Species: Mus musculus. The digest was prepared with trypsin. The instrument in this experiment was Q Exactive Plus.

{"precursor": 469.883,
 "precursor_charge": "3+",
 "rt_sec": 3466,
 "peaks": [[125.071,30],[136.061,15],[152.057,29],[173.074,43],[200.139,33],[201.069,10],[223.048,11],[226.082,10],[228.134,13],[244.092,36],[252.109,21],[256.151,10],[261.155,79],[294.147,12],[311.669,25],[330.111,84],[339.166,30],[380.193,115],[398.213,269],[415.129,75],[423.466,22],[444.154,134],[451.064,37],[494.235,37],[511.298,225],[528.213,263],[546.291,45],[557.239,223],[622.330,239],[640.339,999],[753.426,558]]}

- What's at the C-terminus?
  Lysine, written K.

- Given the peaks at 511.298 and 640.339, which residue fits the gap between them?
  Difference 129.041, in line with glutamate (E) (residue mass 129.043).

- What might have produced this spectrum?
  S[+79.9663]MENLIELHNK (near certain, 99%)

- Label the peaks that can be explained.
  int NL-CO at 200.14, b(2)-H3PO4 at 201.07, int EN-H2O at 226.08, int NL at 228.13, int EN at 244.09, int HN at 252.11, y(4)(2+) at 256.15, y(2) at 261.16, y(5)-H2O(2+) at 311.67, b(3)-H3PO4 at 330.11, int ELH at 380.19, y(3) at 398.21, b(4)-H3PO4 at 444.15, int ELHN at 494.24, y(4) at 511.30, y(9)-H2O(2+) at 546.29, b(5)-H3PO4 at 557.24, y(5)-H2O at 622.33, y(5) at 640.34, y(6) at 753.43